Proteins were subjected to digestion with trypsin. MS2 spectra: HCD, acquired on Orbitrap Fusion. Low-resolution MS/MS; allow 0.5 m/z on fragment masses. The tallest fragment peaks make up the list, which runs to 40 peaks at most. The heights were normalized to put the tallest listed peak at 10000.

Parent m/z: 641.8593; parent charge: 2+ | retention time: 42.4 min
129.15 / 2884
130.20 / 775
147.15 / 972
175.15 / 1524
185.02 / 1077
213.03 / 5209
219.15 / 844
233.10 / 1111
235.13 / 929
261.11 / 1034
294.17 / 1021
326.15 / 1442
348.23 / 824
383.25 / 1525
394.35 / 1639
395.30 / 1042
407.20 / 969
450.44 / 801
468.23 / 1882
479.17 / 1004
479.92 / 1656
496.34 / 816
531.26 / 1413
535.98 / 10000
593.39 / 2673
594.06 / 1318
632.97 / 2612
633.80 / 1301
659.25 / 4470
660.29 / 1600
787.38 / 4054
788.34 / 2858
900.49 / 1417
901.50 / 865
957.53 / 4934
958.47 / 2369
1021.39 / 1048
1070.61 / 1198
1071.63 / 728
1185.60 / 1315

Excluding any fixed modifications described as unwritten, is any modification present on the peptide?
No reportable modification.

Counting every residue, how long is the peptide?
Residues: 11.

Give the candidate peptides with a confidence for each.
PDLGLKQENIR [0.99]

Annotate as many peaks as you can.
- 535.98: y9 2+
- 213.03: b2
- 957.53: y8
- 659.25: y5
- 787.38: y6
- 593.39: y10 2+
- 632.97: prec-H2O 2+
- 958.47: y8 13C
- 468.23: a5
- 394.35: y6 2+
- 660.29: y5 13C
- 383.25: b4
- 175.15: y1
- 326.15: b3
- 900.49: y7
- 531.26: y4
- 1185.60: y10
- 1070.61: y9
- 185.02: a2
- 901.50: y7 13C
- 496.34: b5
- 1071.63: y9 13C